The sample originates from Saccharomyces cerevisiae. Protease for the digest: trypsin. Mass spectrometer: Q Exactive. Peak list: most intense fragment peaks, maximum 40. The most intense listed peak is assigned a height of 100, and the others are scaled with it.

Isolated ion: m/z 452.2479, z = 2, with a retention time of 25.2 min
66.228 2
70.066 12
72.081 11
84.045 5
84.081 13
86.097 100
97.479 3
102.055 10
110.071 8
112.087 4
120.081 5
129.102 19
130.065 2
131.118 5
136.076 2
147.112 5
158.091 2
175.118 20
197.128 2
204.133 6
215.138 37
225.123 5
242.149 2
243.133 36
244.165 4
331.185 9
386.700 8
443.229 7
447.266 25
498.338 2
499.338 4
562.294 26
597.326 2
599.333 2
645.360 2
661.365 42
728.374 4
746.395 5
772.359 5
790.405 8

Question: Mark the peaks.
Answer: 72.081 imm V, 84.045 imm E-H2O, 84.081 imm K-NH3, 86.097 imm L/I, 102.055 imm E, 112.087 imm R-NH3, 158.091 y1-NH3, 175.118 y1, 215.138 a2, 225.123 b2-H2O, 243.133 b2, 331.185 y6^2+, 386.700 y7-H2O^2+, 447.266 y4, 562.294 y5, 661.365 y6, 790.405 y7

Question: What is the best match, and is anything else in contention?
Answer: LEVDGSKR
ID confidence: 0.99

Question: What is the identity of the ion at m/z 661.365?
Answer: The signal at m/z 661.365 corresponds to y6, namely the last 6 residues (VDGSKR), charge 1+.

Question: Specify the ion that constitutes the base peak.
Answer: The annotation at m/z 86.097 is imm L/I, which stands for the immonium ion of leucine or isoleucine.